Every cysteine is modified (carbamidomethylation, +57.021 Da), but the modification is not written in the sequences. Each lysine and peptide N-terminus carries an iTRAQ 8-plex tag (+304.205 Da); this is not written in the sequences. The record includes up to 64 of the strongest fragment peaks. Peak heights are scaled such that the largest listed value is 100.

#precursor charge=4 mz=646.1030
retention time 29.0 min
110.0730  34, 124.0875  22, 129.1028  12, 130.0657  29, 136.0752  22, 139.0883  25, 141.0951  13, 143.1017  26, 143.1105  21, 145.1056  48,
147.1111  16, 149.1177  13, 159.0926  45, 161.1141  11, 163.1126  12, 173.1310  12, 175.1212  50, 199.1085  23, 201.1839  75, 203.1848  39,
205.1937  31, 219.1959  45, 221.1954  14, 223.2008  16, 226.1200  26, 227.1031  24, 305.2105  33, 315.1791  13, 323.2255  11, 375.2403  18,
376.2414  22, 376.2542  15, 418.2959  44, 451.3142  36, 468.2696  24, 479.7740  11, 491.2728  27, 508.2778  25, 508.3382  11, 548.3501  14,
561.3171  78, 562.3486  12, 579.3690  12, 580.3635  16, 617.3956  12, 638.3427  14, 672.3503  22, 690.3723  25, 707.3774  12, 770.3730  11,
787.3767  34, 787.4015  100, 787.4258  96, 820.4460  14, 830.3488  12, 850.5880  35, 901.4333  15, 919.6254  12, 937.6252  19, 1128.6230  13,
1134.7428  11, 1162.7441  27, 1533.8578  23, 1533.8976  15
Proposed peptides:
  LKSPQAEGNFNPEWSLR | 0.99
PTMs: only the fixed ones; Elemental formula: C102[13C]14H181N31[15N]2O33; Mass error: -3.1 ppm; Intensity explained: 30%; Bond coverage: 10 of 16; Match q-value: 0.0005; Protein match: Ring finger protein 213 (RNF213, A0ABI7Z923); Location: 5209-5225; Taxon: Felis catus
Annotation:
110.0730  34 (none), 124.0875  22 (none), 129.1028  12 (none), 130.0657  29 (none), 136.0752  22 (none), 139.0883  25 (none), 141.0951  13 (none), 143.1017  26 (none), 143.1105  21 (none), 145.1056  48 (none),
147.1111  16 (none), 149.1177  13 (none), 159.0926  45 (W immonium), 161.1141  11 (none), 163.1126  12 (none), 173.1310  12 (none), 175.1212  50 (y1), 199.1085  23 (none), 201.1839  75 (none), 203.1848  39 (none),
205.1937  31 (none), 219.1959  45 (none), 221.1954  14 (none), 223.2008  16 (none), 226.1200  26 (none), 227.1031  24 (none), 305.2105  33 (none), 315.1791  13 (none), 323.2255  11 (none), 375.2403  18 (y3),
376.2414  22 (none), 376.2542  15 (none), 418.2959  44 (b1), 451.3142  36 (none), 468.2696  24 (none), 479.7740  11 (none), 491.2728  27 (none), 508.2778  25 (none), 508.3382  11 (none), 548.3501  14 (none),
561.3171  78 (y4), 562.3486  12 (none), 579.3690  12 (none), 580.3635  16 (none), 617.3956  12 (b6++), 638.3427  14 (none), 672.3503  22 (y5-H2O), 690.3723  25 (none), 707.3774  12 (none), 770.3730  11 (y6-NH3),
787.3767  34 (none), 787.4015  100 (y6), 787.4258  96 (none), 820.4460  14 (none), 830.3488  12 (none), 850.5880  35 (b2), 901.4333  15 (none), 919.6254  12 (b3-H2O), 937.6252  19 (b3), 1128.6230  13 (none),
1134.7428  11 (a5), 1162.7441  27 (b5), 1533.8578  23 (none), 1533.8976  15 (b9)

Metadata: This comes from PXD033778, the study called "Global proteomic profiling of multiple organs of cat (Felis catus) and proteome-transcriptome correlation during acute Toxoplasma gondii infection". The sample under study is from Felis catus. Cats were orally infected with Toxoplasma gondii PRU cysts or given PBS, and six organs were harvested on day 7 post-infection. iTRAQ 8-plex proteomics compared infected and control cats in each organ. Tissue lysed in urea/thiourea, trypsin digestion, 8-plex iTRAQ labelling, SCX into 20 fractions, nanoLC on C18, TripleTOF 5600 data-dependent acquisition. Conditions of this sample: time: 7 days post-infection. The protein sample was treated with trypsin for digestion. MS instrument: TripleTOF 5600.